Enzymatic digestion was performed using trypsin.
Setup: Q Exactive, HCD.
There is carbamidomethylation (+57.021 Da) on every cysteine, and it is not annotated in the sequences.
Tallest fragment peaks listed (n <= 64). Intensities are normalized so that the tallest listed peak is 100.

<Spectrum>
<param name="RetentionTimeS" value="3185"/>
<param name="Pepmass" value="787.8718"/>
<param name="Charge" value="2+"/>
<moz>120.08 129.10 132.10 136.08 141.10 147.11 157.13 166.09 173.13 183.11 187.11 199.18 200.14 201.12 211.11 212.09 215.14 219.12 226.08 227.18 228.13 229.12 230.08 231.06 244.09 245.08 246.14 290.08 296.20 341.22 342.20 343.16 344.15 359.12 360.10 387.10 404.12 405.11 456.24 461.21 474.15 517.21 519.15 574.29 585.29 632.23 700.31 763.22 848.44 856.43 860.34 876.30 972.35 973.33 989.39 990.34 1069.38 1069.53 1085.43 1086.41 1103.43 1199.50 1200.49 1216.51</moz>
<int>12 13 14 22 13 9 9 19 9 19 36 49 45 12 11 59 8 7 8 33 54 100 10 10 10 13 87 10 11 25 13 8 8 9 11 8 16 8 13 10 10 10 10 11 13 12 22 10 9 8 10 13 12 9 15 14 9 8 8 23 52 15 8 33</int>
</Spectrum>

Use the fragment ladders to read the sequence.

Neutral precursor mass: 1573.729 Da, from m/z 787.8718 at charge 2+.

Reading from the N-terminal end, the b series starts at a proton (1.007):
b2 227.18: +226.17 = possibly L/I + L/I
b3 341.22: +114.04 = N
b4 456.24: +115.02 = D
b5 585.29: +129.05 = E
b6 700.31: +115.02 = D
b7 860.34: +160.03 = C(+57.02)
b8 989.39: +129.05 = E
b9 1103.43: +114.04 = N
b10 1216.51: +113.08 = L/I
Step from the last b ion to MH+ less water: 340.22 = an unassigned stretch

Together the steps give <gap 226.17>NDEDCENL<gap 340.22>, with each open stretch written as its mass. L is written for L/I.

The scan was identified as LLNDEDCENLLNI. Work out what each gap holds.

226.17 = LL (calculated 226.168)
340.22 = LNI (calculated 340.211)
The whole peptide comes to 1573.729 Da, against 1573.729 measured.

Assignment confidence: 99%
Peak identities: 132.10 [y1], 246.14 [y2], 227.18 [b2], 341.22 [b3], 456.24 [b4], 585.29 [b5], 700.31 [b6], 860.34 [b7], 989.39 [b8], 1103.43 [b9], 1216.51 [b10], 228.13 [y2-H2O], 229.12 [y2-NH3], 342.20 [y3-NH3], 972.35 [b8-NH3], 1085.43 [b9-H2O], 1086.41 [b9-NH3], 199.18 [a2], 226.08 [int EN-H2O], 230.08 [int ND], 244.09 [int EN], 245.08 [int DE], 290.08 [int CE], 343.16 [int LND], 359.12 [int NDE], 360.10 [int DED], 387.10 [int EDC-H2O], 404.12 [int CEN], 405.11 [int EDC], 474.15 [int NDED], 517.21 [int CENL], 519.15 [int DCEN]